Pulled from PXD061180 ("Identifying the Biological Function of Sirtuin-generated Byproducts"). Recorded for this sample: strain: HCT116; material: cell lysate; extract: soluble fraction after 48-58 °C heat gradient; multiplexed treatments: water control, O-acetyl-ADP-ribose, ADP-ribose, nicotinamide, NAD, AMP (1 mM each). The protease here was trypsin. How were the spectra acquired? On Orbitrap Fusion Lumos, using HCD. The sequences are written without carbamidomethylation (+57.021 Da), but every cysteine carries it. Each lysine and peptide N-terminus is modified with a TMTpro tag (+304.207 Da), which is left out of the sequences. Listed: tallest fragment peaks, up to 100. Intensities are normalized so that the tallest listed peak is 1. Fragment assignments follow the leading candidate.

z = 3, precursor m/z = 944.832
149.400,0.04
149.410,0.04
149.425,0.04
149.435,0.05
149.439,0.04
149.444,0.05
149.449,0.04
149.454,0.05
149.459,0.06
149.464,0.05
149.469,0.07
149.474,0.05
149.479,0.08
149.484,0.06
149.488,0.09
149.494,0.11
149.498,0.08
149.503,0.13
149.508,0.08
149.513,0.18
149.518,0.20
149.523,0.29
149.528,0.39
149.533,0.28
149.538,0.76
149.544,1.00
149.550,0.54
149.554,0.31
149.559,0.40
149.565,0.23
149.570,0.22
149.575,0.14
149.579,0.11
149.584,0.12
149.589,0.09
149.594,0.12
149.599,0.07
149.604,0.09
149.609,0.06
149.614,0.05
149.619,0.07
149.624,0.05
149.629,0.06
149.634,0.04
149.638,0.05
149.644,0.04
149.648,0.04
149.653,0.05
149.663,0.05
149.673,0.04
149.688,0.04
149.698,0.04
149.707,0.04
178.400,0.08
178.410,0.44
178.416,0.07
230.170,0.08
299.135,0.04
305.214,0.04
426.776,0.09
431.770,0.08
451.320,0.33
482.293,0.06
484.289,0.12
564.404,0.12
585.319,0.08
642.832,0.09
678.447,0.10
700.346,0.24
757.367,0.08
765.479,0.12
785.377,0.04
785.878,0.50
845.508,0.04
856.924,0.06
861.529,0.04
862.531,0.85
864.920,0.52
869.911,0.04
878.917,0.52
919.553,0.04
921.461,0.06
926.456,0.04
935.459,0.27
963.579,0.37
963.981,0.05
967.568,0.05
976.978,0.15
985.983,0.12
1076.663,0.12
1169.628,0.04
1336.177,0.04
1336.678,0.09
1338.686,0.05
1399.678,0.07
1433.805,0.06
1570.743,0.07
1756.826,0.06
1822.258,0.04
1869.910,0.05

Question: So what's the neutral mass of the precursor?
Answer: With 1.00728 as the proton mass, (m/z − 1.00728) × 3 = 2831.474 Da.

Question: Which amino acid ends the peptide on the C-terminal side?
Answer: Lysine (K).

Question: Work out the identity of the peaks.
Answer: {"299.135": "PSN internal", "305.214": "cleaved tag", "426.776": "b2²⁺", "431.770": "y5²⁺", "451.320": "y1", "482.293": "y6²⁺", "484.289": "b3²⁺", "564.404": "y2", "585.319": "b5²⁺", "642.832": "b6²⁺", "678.447": "y3", "700.346": "b7²⁺", "757.367": "b9²⁺", "765.479": "y4", "785.878": "b10²⁺", "845.508": "y5-NH3", "862.531": "y5", "869.911": "b11-H2O²⁺", "878.917": "b11²⁺", "926.456": "b12-H2O²⁺", "935.459": "b12²⁺", "963.579": "y6", "967.568": "b3", "976.978": "b13-H2O²⁺", "985.983": "b13²⁺", "1076.663": "y7", "1169.628": "b5", "1399.678": "b7", "1433.805": "y11", "1570.743": "b10", "1756.826": "b11", "1869.910": "b12"}

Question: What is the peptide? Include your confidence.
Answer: KDDSDDDGGGWITPSNIK 0.99

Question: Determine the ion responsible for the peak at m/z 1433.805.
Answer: The ion y11 accounts for m/z 1433.805: the last 11 residues (GGGWITPSNIK), charge 1+.

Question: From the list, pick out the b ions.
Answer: b2, b3, b5, b6, b7, b9, b10, b11, b12 and b13.

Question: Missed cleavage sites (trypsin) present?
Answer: No cut occurred after K1, so the count is 1.

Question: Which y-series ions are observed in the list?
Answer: y1, y2, y3, y4, y5, y6, y7 and y11.